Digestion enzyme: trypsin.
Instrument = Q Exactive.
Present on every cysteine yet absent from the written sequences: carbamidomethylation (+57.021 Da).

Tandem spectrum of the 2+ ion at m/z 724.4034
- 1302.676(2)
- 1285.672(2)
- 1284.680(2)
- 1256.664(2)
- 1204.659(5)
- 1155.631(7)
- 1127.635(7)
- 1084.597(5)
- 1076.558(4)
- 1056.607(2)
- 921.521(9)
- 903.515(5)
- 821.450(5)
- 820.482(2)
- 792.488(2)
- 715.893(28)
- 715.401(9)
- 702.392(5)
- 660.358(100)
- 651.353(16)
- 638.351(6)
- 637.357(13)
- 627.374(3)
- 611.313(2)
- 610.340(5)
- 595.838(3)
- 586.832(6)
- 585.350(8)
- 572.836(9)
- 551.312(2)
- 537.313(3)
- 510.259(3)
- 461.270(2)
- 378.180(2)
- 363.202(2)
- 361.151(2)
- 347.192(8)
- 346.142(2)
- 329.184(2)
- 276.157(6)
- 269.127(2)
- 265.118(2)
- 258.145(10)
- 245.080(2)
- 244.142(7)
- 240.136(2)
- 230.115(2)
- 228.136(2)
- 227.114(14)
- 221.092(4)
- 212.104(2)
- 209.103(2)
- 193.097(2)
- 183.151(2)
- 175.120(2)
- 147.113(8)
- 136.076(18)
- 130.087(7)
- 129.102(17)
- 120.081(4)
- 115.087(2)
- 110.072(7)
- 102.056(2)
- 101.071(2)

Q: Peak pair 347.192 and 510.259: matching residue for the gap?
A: A difference of 163.067 is observed; it matches tyrosine (Y), residue mass 163.063.

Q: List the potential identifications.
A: SRLNRPLTYAEK
Assignment confidence: 99%
Other candidates: -

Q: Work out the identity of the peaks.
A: 715.893 is parent-17^2; 136.076 is imm. Y; 129.102 is y1-18; 651.353 is b11^2; 227.114 is b2-17; 258.145 is y2-18; 921.521 is b8-17; 715.401 is parent-18^2; 147.113 is y1; 347.192 is y3; 130.087 is y1-17; 1155.631 is b10-17; 244.142 is b2; 276.157 is y2; 586.832 is b10^2; 610.340 is b5-17; 1084.597 is b9-17; 821.450 is y7; 1204.659 is y10; 627.374 is b5; 510.259 is y4; 329.184 is y3-18; 611.313 is y5; 461.270 is b8-17^2; 551.312 is b9^2; 820.482 is b7-17; 1284.680 is b11-17; 228.136 is int. LN; 102.056 is imm. E; 265.118 is int. TY